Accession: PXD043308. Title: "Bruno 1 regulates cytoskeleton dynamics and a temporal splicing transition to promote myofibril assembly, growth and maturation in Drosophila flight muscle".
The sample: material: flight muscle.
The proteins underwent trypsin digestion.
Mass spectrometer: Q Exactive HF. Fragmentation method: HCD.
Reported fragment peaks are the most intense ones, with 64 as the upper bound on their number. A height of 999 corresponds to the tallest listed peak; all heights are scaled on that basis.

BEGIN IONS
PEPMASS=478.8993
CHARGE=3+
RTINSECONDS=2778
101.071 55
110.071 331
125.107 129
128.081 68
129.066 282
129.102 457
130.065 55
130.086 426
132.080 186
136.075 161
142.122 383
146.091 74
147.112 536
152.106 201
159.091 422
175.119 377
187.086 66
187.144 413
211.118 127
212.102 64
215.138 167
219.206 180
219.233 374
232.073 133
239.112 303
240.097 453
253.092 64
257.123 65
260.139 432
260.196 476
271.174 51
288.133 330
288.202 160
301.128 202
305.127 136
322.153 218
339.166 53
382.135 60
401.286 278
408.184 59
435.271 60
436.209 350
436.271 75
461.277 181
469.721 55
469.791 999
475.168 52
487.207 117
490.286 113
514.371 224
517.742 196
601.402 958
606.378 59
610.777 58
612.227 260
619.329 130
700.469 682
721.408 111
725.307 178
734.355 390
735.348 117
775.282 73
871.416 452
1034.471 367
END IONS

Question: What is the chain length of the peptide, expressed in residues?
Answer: 11 residues in total.

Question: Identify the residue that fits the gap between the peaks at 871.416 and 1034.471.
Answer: Gap 163.055: tyrosine (Y), residue mass 163.063.

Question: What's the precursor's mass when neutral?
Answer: First m/z − 1.00728, then × 3: 1433.676 Da.

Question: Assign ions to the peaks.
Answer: y(1) +K (147.112), y(2) +I (260.196), y(4) +TE (490.286), y(5) +E (619.329), y(6) +D (734.355), y(7) +H (871.416), y(7)++ (436.209), y(8) +Y (1034.471), y(8)++ (517.742), y(9)++ +W (610.777), b(2) +LT (215.138), y(1)-H2O (129.102), y(1)-NH3 (130.086), a(2) (187.144), internal-HDE (382.135), internal-DETE (475.168), internal-WYH (487.207), Imm-H (110.071), Imm-Y (136.075), Imm-W (159.091)

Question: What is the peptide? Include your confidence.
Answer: LTWYHDETEIK (confidence 0.90)
Apparently also in the isolation window: QQVSLLIR/2 at m/z 478.80, with y(1) (175.119), b(2) (257.123), y(2) (288.202), y(3) (401.286), y(4) (514.371), y(5) (601.402), y(6) (700.469)